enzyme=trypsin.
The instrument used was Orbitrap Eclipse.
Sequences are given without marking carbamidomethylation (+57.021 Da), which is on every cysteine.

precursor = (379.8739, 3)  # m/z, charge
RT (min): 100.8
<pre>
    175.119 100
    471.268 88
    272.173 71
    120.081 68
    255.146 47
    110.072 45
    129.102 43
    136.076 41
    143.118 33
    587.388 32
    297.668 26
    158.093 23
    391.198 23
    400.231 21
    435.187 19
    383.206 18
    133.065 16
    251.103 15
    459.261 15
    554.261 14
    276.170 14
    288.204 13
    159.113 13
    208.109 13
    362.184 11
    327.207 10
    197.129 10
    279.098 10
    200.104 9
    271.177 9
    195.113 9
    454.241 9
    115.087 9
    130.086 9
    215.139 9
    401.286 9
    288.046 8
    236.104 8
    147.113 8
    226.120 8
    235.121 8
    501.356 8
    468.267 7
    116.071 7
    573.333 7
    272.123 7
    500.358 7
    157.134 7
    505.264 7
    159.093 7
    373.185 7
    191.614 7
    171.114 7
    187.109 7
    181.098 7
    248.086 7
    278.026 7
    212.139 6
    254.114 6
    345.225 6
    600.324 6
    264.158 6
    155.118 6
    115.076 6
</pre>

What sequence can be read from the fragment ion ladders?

Since the precursor at m/z 379.8739 has charge 3+, its neutral mass is 1136.600 Da.

y ions in order from the C-terminus, measured from water plus a proton (19.018):
y1 175.119: +156.101 = R
y2 272.173: +97.054 = P
y3 400.231: +128.058 = Q
y4 471.268: +71.037 = A
Last y ion to MH+: 666.34 = an unresolved gap

In the b series, reading runs from the N-terminus and begins at a proton (1.007):
b2 276.170: +275.163 = a mass that would fit F + K
b3 391.198: +115.028 = D
b4 554.261: +163.063 = Y

Between the cleavages of b 554.261 and y 471.268, by the precursor mass: 113.09 = L/I

Putting the steps together: (275.163 Da)DYLAQPR. This is not a full sequence. Mass does not tell L from I, so L stands for either.

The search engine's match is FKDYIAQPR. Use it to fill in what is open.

- FK: calculated 275.163, observed 275.163
Its calculated mass is 1136.598 Da, and the precursor gives 1136.600.

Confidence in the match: firm, 99%
Assignments: 175.12 -> y1; 272.17 -> y2; 400.23 -> y3; 471.27 -> y4; 276.17 -> b2; 391.20 -> b3; 554.26 -> b4; 158.09 -> y1-NH3; 255.15 -> y2-NH3; 383.21 -> y3-NH3; 454.24 -> y4-NH3; 373.19 -> b3-H2O; 200.10 -> internal AQ; 226.12 -> internal QP; 251.10 -> internal DY-CO; 279.10 -> internal DY; 120.08 -> imm. F; 136.08 -> imm. Y